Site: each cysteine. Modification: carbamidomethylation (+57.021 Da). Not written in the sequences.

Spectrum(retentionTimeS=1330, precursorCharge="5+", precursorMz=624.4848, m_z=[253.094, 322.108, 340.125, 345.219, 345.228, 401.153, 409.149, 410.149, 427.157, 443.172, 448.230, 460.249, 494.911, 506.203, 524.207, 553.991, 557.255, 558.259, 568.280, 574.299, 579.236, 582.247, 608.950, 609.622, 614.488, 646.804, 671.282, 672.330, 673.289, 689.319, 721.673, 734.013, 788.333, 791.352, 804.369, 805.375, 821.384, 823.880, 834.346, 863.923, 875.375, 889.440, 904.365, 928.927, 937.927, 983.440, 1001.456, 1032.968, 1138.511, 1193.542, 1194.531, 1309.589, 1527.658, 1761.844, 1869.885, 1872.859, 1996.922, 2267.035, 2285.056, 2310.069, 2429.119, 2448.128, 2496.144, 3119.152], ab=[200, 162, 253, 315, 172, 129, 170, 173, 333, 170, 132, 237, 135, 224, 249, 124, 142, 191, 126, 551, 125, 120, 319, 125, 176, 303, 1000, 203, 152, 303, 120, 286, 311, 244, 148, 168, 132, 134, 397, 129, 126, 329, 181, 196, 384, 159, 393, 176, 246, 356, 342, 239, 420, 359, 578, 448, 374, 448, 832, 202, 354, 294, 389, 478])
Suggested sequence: DHSSPFYSPSHN(deam)GLLADHHESLDNDVAR
Certainty: probable, 85%
Competing matches: none close
Modified residues: deamidation on N12; Calculated monoisotopic mass: 3117.3813 Da; Precursor error: +2.0 ppm; Explained intensity: 47%; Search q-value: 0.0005; From protein: PALM2-AKAP2 fusion protein (Pakap, O54931); Protein positions: 220-247; Order not fixed by the main ion series: D1-H2, S8-N12, G13-L14, L15-D17, H18-E20, S21-L22, V26-R28
Fragment ions: {"345.228": "y3", "460.249": "y4", "574.299": "y5", "689.319": "y6", "889.440": "y8", "646.804": "y11²⁺", "1761.844": "y16", "2285.056": "y21", "2448.128": "y22", "253.094": "b2", "340.125": "b3", "427.157": "b4", "524.207": "b5", "671.282": "b6", "834.346": "b7", "1527.658": "b14", "1001.456": "y9-NH3", "1138.511": "y10-NH3", "1996.922": "y18-NH3", "2267.035": "y21-H2O", "409.149": "b4-H2O", "506.203": "b5-H2O"}

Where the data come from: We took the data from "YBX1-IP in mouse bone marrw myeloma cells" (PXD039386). The biological material was derived from Mus musculus. Recorded for this sample: material: bone marrow myeloma cells; treatment: immunoprecipitation with anti-YBX1 antibody; extract: YBX1 immunoprecipitate, in-gel trypsin digest. Enzyme: trypsin. Instrument: Q Exactive HF; fragmentation: CID.